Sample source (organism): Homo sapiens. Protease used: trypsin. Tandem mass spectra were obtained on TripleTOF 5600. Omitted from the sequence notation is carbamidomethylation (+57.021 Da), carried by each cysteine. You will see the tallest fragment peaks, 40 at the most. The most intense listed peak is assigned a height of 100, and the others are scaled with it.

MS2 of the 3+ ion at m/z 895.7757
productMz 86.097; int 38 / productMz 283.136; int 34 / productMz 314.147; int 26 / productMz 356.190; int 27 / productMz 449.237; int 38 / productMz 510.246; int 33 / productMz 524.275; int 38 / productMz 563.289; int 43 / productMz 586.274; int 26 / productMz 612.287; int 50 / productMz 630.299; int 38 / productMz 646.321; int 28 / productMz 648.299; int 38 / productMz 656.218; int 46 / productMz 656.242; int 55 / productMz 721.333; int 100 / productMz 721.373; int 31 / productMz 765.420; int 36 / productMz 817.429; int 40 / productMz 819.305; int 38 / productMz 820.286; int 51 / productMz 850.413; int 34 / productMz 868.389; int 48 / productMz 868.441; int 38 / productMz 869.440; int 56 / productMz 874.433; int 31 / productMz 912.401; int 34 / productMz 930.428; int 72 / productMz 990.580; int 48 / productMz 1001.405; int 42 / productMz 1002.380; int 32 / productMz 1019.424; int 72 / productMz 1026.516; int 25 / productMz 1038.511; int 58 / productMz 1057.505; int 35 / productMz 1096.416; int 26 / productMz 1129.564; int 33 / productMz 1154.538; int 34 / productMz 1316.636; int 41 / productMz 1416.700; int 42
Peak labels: 86.10 imm L/I, 449.24 y4, 563.29 y5, 630.30 b6-H2O, 646.32 y6-H2O, 648.30 b6, 850.41 y8-H2O, 869.44 y16-H2O²⁺, 930.43 b9, 1038.51 y10, 1154.54 b11-NH3, 1316.64 y12
Top hit: QAAETFPANIQVVYDGLFGTNTNSK
Confidence: 90%
PTMs: none | Molecular formula: C119H181N31O40 | Calculated mass: 2684.3082 Da | Error: -1.1 ppm | Cleavages seen: 6 of 24 | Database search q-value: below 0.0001 | Precursor neutral mass: 2684.305 Da | Order not shown by the fragments: Q1-F6, P7-N9, I10-V13, Y14-D15, G16-T20, T22-K25